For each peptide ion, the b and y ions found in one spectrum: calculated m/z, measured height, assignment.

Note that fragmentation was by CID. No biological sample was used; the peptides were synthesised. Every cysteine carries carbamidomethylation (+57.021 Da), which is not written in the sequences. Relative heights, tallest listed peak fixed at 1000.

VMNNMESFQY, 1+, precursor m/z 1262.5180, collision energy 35
457.208   93 <y3>
459.202   49 <b4>
544.240   57 <y4>
590.242   180 <b5>
673.283   209 <y5>
719.285   438 <b6>
804.323   191 <y6>
806.317   378 <b7>
918.366   685 <y7>
953.386   424 <b8>
1032.409   81 <y8>
1081.444   1000 <b9>

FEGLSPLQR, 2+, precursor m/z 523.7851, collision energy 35
175.119   14 <y1>
257.161   1 <y4^2>
277.118   412 <b2>
303.178   17 <y2>
334.140   151 <b3>
385.730   17 <y7^2>
416.262   6 <y3>
447.224   298 <b4>
450.251   24 <y8^2>
513.314   432 <y4>
534.256   59 <b5>
600.346   733 <y5>
631.309   2 <b6>
713.430   70 <y6>
744.393   10 <b7>
770.452   1000 <y7>
872.451   31 <b8>
899.495   12 <y8>

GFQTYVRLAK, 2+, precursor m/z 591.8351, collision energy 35
205.097   91 <b2>
218.150   63 <y2>
331.234   84 <y3>
333.156   99 <b3>
375.237   12 <y6^2>
425.761   39 <y7^2>
426.722   52 <b7^2>
434.203   145 <b4>
483.264   75 <b8^2>
487.335   373 <y4>
489.790   701 <y8^2>
518.782   85 <b9^2>
563.324   101 <y9^2>
586.404   387 <y5>
597.267   8 <b5>
696.335   30 <b6>
749.467   559 <y6>
850.515   1000 <y7>
852.436   216 <b7>
965.520   178 <b8>
978.573   183 <y8>
1036.557   616 <b9>

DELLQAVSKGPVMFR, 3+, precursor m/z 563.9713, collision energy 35
175.119   43 <y1>
227.118   22 <y3^2>
245.077   212 <b2>
322.187   48 <y2>
325.178   287 <y5^2>
353.689   32 <y6^2>
358.161   187 <b3>
417.736   60 <y7^2>
453.228   143 <y3>
461.252   155 <y8^2>
471.245   154 <b4>
492.772   163 <b9^2>
510.787   150 <y9^2>
521.282   576 <b10^2>
546.305   571 <y10^2>
552.296   397 <y4>
569.809   23 <b11^2>
599.304   84 <b5>
610.334   647 <y11^2>
619.343   101 <b12^2>
649.349   464 <y5>
666.876   742 <y12^2>
670.341   90 <b6>
684.863   64 <b13^2>
706.370   182 <y6>
723.419   1000 <y13^2>
758.397   39 <b14^2>
769.409   124 <b7>
787.940   15 <y14^2>
834.465   5 <y7>
856.441   50 <b8>
921.497   3 <y8>
984.536   15 <b9>
1020.566   1 <y9>
1041.557   144 <b10>
1091.603   1 <y10>
1237.679   1 <b12>

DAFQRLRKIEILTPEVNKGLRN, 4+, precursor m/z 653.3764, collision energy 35
187.071   2 <b2>
196.459   1 <y5^3>
230.137   4 <y4^2>
234.473   2 <y6^3>
267.496   3 <y7^3>
289.162   13 <y2>
294.185   24 <y5^2>
296.500   3 <b7^3>
310.510   12 <y8^3>
334.140   19 <b3>
339.198   5 <b8^3>
342.861   28 <y9^3>
366.195   4 <b6^2>
376.544   3 <y10^3>
402.246   38 <y3>
414.238   4 <y11^3>
444.246   27 <b7^2>
457.602   21 <b11^3>
459.267   402 <y4>
462.198   6 <b4>
465.262   9 <y8^2>
508.293   37 <b8^2>
528.979   18 <b13^3>
532.642   14 <y14^3>
561.330   35 <b14^3>
564.312   49 <y10^2>
564.835   49 <b9^2>
575.340   14 <y15^3>
587.362   197 <y5>
604.344   56 <b15^3>
618.299   27 <b5>
620.854   420 <y11^2>
627.374   41 <y16^3>
629.357   58 <b10^2>
637.367   43 <b16^3>
665.069   22 <y17^3>
675.381   17 <b17^3>
677.396   37 <y12^2>
685.899   81 <b11^2>
701.405   226 <y6>
717.102   18 <y18^3>
718.079   27 <b18^3>
731.383   33 <b6>
742.441   199 <b12^2>
792.965   367 <b13^2>
798.459   17 <y14^2>
800.474   102 <y7>
808.811   15 <y20^3>
826.815   33 <b21^3>
832.490   17 <y21^3>
841.491   26 <b14^2>
862.507   35 <y15^2>
887.485   13 <b7>
906.012   1000 <b15^2>
929.516   27 <y8>
940.557   7 <y16^2>
955.547   302 <b16^2>
1012.568   239 <b17^2>
1015.580   2 <b8>
1026.569   73 <y9>
1076.615   4 <b18^2>
1127.617   7 <y10>
1128.664   5 <b9>
1139.179   1 <y19^2>
1161.668   1 <b20^2>
1212.714   1 <y20^2>
1239.719   1 <b21^2>
1240.701   3 <y11>
1257.706   2 <b10>
1353.785   1 <y12>
1370.790   1 <b11>
1482.828   1 <y13>

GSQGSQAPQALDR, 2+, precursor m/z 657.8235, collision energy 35
273.119   26 <b3>
290.146   124 <y2>
330.141   16 <b4>
350.193   3 <y6^2>
385.711   7 <y7^2>
403.230   103 <y3>
417.173   39 <b5>
474.267   318 <y4>
493.257   16 <y9^2>
545.231   98 <b6>
585.797   139 <y11^2>
602.326   41 <y5>
616.269   292 <b7>
629.313   50 <y12^2>
699.378   1000 <y6>
713.321   19 <b8>
770.416   441 <y7>
841.380   60 <b9>
898.474   156 <y8>
912.417   83 <b10>
985.506   100 <y9>
1025.501   146 <b11>
1042.528   159 <y10>
1140.528   62 <b12>
1170.586   3 <y11>

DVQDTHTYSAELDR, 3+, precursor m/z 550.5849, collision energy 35
175.119   7 <y1>
202.119   1 <y3^2>
215.103   78 <b2>
266.640   4 <y4^2>
290.146   15 <y2>
302.158   10 <y5^2>
343.161   20 <b3>
345.674   32 <y6^2>
348.651   2 <b6^2>
399.175   4 <b7^2>
403.230   57 <y3>
427.206   5 <y7^2>
458.188   23 <b4>
477.730   6 <y8^2>
480.707   45 <b8^2>
524.223   68 <b9^2>
532.273   92 <y4>
546.259   1 <y9^2>
559.236   9 <b5>
559.741   9 <b10^2>
596.783   63 <y10^2>
603.310   49 <y5>
624.262   33 <b11^2>
654.297   212 <y11^2>
680.804   7 <b12^2>
690.342   87 <y6>
696.295   9 <b6>
718.326   1000 <y12^2>
738.318   7 <b13^2>
797.342   9 <b7>
853.405   6 <y7>
954.453   5 <y8>
960.406   18 <b8>
1047.438   7 <b9>
1091.512   1 <y9>
1118.475   4 <b10>
1247.517   2 <b11>

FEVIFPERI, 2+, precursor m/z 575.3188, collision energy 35
257.653   1 <y4^2>
277.118   509 <b2>
288.203   20 <y2>
331.187   30 <y5^2>
376.187   516 <b3>
387.729   3 <y6^2>
417.246   12 <y3>
437.263   68 <y7^2>
489.271   368 <b4>
501.785   12 <y8^2>
509.771   208 <b8^2>
514.298   784 <y4>
636.339   307 <b5>
661.367   1000 <y5>
733.392   8 <b6>
774.451   512 <y6>
862.435   12 <b7>
873.519   443 <y7>
1002.562   7 <y8>
1018.536   10 <b8>